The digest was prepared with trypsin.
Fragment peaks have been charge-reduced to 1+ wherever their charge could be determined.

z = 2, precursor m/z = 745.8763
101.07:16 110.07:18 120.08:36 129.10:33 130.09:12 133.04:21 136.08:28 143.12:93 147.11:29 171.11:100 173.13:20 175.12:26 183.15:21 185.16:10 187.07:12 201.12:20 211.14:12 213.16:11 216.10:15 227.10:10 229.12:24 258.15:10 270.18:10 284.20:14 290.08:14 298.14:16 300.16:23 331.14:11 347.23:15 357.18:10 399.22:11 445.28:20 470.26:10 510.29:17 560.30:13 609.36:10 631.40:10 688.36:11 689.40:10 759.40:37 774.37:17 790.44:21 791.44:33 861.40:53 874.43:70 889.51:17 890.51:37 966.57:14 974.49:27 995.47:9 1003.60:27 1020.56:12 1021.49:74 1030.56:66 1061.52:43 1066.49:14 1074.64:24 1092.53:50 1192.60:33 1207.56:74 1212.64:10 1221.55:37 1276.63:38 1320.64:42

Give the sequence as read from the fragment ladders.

Precursor m/z 745.8763, charge 2+, neutral mass 1489.738 Da.

y series, C-terminal end first, starting from the mass of water plus a proton (19.018):
y1 147.11: +128.09 = K
y? 445.28: +298.17 = a gap that this step does not resolve
y? 560.30: +115.02 = D
y? 688.36: +128.06 = Q
y? 759.40: +71.04 = A
y? 874.43: +115.03 = D
y? 1021.49: +147.06 = F
y? 1092.53: +71.04 = A
y? 1207.56: +115.03 = D
y? 1320.64: +113.08 = L/I
Subtracting the last y ion from MH+: 170.11 = perhaps A + V, or G + L/I (order unknown)

b-ion ladder, read starting at the N-terminus, from a single proton (1.007):
b2 171.11: +170.10 = perhaps A + V, or G + L/I (order unknown)
b3 284.20: +113.09 = L/I
b4 399.22: +115.02 = D
b5 470.26: +71.04 = A

Together the steps give {170.10}LDAFDAQD{298.17}K, with each open stretch written as its mass. L stands for leucine or isoleucine, which have the same mass.

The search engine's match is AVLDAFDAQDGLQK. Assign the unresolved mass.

- AV: calculated 170.106, observed 170.10
- GLQ: calculated 298.164, observed 298.17
The peptide's calculated mass is 1489.741 Da.

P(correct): 99%
Ions assigned: imm(Q) at 101.07 | imm(F) at 120.08 | y1-18 at 129.10 | y1-17 at 130.09 | a2 at 143.12 | y1 at 147.11 | b2 at 171.11 | int(VL-28) at 185.16 | int(DA) at 187.07 | int(LD-28) at 201.12 | int(VL) at 213.16 | int(LD) at 229.12 | y2-17 at 258.15 | b3 at 284.20 | int(LDA) at 300.16 | b4 at 399.22 | y4 at 445.28 | b5 at 470.26 | y5 at 560.30 | y6 at 688.36 | y7 at 759.40 | y8 at 874.43 | y9 at 1021.49 | y10 at 1092.53 | y11 at 1207.56 | y12 at 1320.64